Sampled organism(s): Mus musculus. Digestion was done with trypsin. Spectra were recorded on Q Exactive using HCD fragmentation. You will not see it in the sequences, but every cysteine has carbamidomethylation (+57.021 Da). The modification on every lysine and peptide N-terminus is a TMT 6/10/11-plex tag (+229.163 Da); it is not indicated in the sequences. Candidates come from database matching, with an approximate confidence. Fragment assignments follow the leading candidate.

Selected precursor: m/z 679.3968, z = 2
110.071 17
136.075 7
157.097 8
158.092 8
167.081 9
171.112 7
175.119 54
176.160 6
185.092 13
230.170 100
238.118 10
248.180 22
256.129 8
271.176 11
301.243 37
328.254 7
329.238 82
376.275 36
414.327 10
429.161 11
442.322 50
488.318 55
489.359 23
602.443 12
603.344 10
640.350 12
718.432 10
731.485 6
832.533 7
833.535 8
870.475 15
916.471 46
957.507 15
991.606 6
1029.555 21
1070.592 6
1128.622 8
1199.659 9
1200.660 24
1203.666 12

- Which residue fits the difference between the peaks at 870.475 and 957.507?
  For a gap of 87.032, the match is serine (S), with residue mass 87.032.

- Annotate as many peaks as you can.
  y1	175.119
y4	488.318
y5	603.344
y8	916.471
y9	1029.555
b1	329.238
b2	442.322
b6	870.475
b7	957.507
b8	1070.592
y1-17	158.092
y2-17	271.176
a1	301.243
a2	414.327
int(PS-28)	157.097
int(PS-18)	167.081
int(PS)	185.092
int(PSED)	429.161
whole tag	230.170

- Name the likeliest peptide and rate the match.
  VIPSEDSLIR - confident

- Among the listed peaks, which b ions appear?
  b1, b2, b6, b7 and b8.